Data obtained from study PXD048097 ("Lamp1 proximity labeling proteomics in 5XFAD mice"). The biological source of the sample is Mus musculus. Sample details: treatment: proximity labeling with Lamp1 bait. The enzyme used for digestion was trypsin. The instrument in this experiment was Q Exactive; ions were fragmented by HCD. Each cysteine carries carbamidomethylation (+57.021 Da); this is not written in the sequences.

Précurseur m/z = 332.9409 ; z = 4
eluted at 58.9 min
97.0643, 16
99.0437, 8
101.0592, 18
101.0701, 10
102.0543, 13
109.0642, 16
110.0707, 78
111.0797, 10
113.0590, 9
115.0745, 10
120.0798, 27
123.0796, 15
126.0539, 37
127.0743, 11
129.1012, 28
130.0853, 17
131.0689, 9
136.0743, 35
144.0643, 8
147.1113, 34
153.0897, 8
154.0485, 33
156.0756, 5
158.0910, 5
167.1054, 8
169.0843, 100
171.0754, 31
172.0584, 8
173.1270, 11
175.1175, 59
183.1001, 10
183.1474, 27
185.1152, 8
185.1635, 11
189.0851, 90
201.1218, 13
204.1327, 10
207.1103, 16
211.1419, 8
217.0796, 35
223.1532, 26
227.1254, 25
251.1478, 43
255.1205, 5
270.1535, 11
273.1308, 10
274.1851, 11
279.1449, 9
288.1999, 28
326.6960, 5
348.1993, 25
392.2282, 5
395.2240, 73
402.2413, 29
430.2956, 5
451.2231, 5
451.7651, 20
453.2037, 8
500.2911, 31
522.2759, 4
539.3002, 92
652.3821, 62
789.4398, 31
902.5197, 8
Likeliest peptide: ISEPLHIHQVR
Match probability: 99%
Other possibilities: none
Modified residues: none
Explained intensity: 40%
Fragment matches:
* 539.3002 = y4
* 110.0707 = Imm-H
* 395.2240 = y6^2
* 652.3821 = y5
* 175.1175 = y1
* 789.4398 = y6
* 500.2911 = y8^2
* 402.2413 = y3
* 348.1993 = internal PLH
* 451.7651 = y7^2
* 102.0543 = Imm-E
* 201.1218 = b2
* 270.1535 = y4^2
* 173.1270 = a2
* 274.1851 = y2
* 101.0701 = Imm-Q
* 902.5197 = y7
* 158.0910 = y1-17
* 326.6960 = y5^2
* 522.2759 = y4-17